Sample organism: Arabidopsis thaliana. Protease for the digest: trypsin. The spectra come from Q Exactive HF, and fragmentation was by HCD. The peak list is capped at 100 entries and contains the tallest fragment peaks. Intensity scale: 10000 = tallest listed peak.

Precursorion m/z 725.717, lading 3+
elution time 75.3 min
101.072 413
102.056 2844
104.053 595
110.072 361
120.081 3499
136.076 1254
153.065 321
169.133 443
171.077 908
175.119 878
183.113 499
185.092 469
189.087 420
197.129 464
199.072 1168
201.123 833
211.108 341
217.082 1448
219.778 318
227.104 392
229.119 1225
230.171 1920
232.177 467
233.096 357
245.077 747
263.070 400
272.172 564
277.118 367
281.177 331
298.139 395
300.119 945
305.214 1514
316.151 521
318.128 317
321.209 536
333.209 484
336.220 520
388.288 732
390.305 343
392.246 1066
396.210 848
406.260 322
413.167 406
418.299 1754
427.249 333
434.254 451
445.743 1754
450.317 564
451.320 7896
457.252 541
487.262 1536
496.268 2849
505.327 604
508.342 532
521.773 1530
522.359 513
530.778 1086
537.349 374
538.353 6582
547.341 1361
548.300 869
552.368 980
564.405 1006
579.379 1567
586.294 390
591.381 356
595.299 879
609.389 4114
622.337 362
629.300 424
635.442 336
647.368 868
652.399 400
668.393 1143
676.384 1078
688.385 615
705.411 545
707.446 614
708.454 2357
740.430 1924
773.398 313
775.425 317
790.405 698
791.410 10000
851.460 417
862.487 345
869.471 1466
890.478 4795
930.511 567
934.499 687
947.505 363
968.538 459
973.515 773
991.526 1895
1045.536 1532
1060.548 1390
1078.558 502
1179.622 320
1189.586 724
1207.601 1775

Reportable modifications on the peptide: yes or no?
Yes. What should be reported: a TMTpro tag on the N-terminus and a TMTpro tag on K14.

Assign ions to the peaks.
791.41 b(4); 451.32 y(1); 538.35 y(2); 890.48 b(5); 609.39 y(3); 102.06 Imm-E; 740.43 y(4); 991.53 b(6); 1207.60 b(8); 418.30 b(1); 305.21 tag ion; 869.47 y(5); 217.08 internal SE; 1060.55 b(7)-H2O; 547.34 b(2); 229.12 internal EV; 199.07 internal SE-H2O; 676.38 b(3); 300.12 internal TSE-H2O; 171.08 internal TS-H2O; 201.12 internal VT; 973.52 b(6)-H2O; 245.08 internal ED; 1189.59 b(8)-H2O; 104.05 Imm-M; 316.15 internal DVT; 1078.56 b(7); 183.11 internal VT-H2O; 968.54 y(6); 189.09 internal TS; 851.46 y(5)-H2O; 298.14 internal DVT-H2O; 591.38 y(3)-H2O; 862.49 a(5); 390.31 a(1); 211.11 internal EV-H2O; 318.13 internal TSE; 773.40 b(4)-H2O

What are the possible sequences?
(tmtpro)-IEEDVTSEVEMASK(tmtpro) (confident, 99%)

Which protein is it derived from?
Protein IQ-DOMAIN 32 (IQD32, Q9FXI5), residues 174 to 187; number of other genes with the same peptide: 2.

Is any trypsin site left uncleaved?
No, none.

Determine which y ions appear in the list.
y1, y2, y3, y4, y5 and y6.

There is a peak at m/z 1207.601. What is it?
Peak at m/z 1207.601, assigned b(8): the first 8 residues (IEEDVTSE), charge 1+.